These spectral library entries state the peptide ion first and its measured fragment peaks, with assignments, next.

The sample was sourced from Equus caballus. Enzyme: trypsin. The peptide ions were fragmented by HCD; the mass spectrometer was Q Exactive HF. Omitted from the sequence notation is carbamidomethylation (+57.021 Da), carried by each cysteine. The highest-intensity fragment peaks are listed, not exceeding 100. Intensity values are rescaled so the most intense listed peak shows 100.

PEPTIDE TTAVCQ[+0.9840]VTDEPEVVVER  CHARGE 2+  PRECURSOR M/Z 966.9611
[1172.578:100] (y(10))
[827.461:84] (y(7))
[256.129:76] (b(3)-18)
[956.504:56] (y(8))
[1271.647:46] (y(11))
[274.140:44] (b(3))
[1071.531:42] (y(9))
[1560.721:39] (y(13))
[389.148:31] (VCQ[+0.9840] internal)
[185.092:26] (b(2)-18)
[1400.690:26] (y(12))
[290.080:25] (CQ[+0.9840] internal)
[403.230:23] (y(3))
[373.208:21] (b(4))
[502.302:19] (y(4))
[175.120:19] (y(1))
[345.213:18] (a(4))
[304.162:12] (y(2))
[143.118:11] (AV-28 internal)
[662.281:11] (b(6))
[644.267:11] (b(6)-18)
[203.103:10] (b(2))
[601.368:10] (y(5))
[460.183:10] (AVCQ[+0.9840] internal)
[938.489:9] (y(8)-18)
[129.102:9]
[260.107:9] (VC internal)
[472.187:8]
[331.142:7] (AVC internal)
[133.043:7] (immonium C(cam))
[626.258:7]
[355.198:7] (b(4)-18)
[454.187:6]
[743.339:6] (b(7)-18)
[490.196:6] (CQ[+0.9840]VT internal)
[262.086:6] (CQ[+0.9840]-28 internal)
[416.158:6]
[533.237:5] (b(5))
[1382.676:5] (y(12)-18)
[1178.459:5]
[361.154:5]
[432.187:5]
[1154.571:5] (y(10)-18)
[171.113:5] (AV internal)
[1073.517:5]
[298.141:5]
[1543.688:5] (y(13)-17)
[319.107:4]
[515.228:4] (b(5)-18)
[761.347:4] (b(7))
[200.103:4]
[725.327:4]
[130.086:4]
[543.225:4]
[559.256:4]
[391.131:4]
[159.076:4]
[939.481:4] (y(8)-17)
[617.267:4]
[201.123:4] (VT internal)
[212.103:4]
[488.218:4] (VCQ[+0.9840]V internal)
[642.294:4]
[136.075:3]
[130.279:3]
[199.072:3]
[561.234:3]
[147.113:3]
[634.286:3] (a(6))
[120.081:3]
[660.301:3]
[434.171:3]
[571.260:3]
[204.134:3]
[332.158:3]
[545.202:3]
[733.355:3] (a(7))
[553.262:3]
[958.959:3]
[1659.783:3] (y(14))
[563.215:3]
[369.177:3]
[484.244:3]
[1542.692:3]
[950.450:3]
[244.165:3]
[326.172:3] (PEV internal)
[425.239:3] (PEVV internal)
[173.092:3] (TA internal)
[770.346:3]
[240.134:3]
[730.408:3] (y(6))
[605.219:3]
[1277.534:3]
[949.456:3]
[1128.549:3]
[473.183:3]
[274.173:2]
[560.252:2]
[230.114:2]
Match probability: 99%